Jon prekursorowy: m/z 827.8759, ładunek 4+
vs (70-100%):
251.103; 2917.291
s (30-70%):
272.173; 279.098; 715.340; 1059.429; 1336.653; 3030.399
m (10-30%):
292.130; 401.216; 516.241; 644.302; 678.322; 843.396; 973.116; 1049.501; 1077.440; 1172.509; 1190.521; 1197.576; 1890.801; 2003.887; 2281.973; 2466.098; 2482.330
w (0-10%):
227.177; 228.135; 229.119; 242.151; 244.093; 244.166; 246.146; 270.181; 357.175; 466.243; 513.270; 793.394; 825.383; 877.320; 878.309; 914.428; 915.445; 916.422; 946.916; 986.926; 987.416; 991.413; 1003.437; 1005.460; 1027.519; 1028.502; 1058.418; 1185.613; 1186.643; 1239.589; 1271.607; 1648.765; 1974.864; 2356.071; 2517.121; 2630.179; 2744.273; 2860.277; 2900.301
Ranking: none found
Precursor neutral mass: 3307.474 Da

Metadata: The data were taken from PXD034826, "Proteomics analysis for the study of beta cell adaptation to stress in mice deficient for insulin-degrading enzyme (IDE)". Source organism: Mus musculus. The enzyme used for digestion was trypsin. For these measurements the instrument was timsTOF. The peak lists were processed by MaxQuant, which moves fragments of known charge to their 1+ m/z.